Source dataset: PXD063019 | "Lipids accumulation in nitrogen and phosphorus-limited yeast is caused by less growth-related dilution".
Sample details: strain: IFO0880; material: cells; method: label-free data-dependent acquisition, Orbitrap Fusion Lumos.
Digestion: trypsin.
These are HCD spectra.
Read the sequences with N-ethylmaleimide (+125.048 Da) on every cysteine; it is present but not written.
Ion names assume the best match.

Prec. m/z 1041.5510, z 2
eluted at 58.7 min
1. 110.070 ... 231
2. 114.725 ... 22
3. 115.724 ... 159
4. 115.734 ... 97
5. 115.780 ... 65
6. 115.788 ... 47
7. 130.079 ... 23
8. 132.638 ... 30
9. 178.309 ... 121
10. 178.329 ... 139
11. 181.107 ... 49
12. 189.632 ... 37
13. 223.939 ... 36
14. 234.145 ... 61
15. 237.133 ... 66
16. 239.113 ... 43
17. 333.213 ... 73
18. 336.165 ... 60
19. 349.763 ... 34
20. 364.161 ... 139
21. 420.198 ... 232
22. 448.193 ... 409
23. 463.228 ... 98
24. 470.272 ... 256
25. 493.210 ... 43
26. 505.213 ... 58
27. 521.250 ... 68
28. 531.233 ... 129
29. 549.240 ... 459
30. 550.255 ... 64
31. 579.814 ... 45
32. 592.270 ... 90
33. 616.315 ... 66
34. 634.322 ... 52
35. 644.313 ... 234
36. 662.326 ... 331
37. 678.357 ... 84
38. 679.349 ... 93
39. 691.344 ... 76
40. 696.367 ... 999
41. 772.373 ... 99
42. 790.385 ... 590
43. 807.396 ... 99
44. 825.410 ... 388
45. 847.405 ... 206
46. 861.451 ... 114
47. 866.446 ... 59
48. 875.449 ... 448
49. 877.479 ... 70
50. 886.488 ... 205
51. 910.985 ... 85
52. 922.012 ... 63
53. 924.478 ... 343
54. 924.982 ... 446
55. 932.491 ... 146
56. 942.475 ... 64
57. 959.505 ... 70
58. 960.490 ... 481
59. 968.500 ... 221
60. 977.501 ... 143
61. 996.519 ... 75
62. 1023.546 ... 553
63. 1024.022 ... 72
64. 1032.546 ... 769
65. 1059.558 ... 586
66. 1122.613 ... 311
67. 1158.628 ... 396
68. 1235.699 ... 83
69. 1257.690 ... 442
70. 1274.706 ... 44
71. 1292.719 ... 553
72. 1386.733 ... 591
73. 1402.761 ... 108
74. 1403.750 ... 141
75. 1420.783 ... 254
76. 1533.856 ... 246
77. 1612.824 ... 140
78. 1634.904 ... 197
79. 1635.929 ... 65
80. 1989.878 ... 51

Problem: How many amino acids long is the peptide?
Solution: Its length is 19 residues.

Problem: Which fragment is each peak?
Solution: 234.145 y2, 333.213 y3, 470.272 y4, 696.367 y6, 825.410 y7, 924.478 y8, 1023.546 y9, 1122.613 y10, 1235.699 y11, 1292.719 y12, 1420.783 y13, 1533.856 y14, 1634.904 y15, 886.488 y16²⁺, 922.012 y17²⁺, 448.193 b4, 549.240 b5, 662.326 b6, 790.385 b7, 847.405 b8, 960.490 b9, 1059.558 b10, 1158.628 b11, 579.814 b11²⁺, 1257.690 b12, 1386.733 b13, 1612.824 b15, 875.449 b16²⁺, 924.982 b17²⁺, 968.500 b18²⁺, 678.357 y6-H2O, 807.396 y7-H2O, 1274.706 y12-H2O, 1402.761 y13-H2O, 1403.750 y13-NH3, 877.479 y16-H2O²⁺, 531.233 b5-H2O, 644.313 b6-H2O, 772.373 b7-H2O, 942.475 b9-H2O, 866.446 b16-H2O²⁺, 420.198 a4, 521.250 a5, 932.491 a9, 1032.546 precursor-H2O²⁺, 237.133 int HV, 239.113 int HT, 364.161 int PEH, 463.228 int PEHV, 110.070 H immonium

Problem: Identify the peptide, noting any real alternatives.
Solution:
1. (pyro)-QQAHTLQGLVVVEPEHVSK [0.99]

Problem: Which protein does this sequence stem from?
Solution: Aspartate--tRNA ligase, cytoplasmic (AAT19DRAFT_14258, A0A2T0AB94, Rhodotorula toruloides), residues 212 to 230; the same sequence is also encoded elsewhere (other genes: 3).

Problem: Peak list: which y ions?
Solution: y2, y3, y4, y6, y7, y8, y9, y10, y11, y12, y13, y14, y15, y16 and y17.

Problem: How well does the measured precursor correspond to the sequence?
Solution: The calculated value is m/z 1041.5526, and the resulting error is -1.5 ppm.

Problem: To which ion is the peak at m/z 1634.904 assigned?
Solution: The ion y15 gives the peak at m/z 1634.904; it corresponds to the last 15 residues (TLQGLVVVEPEHVSK), charge 1+.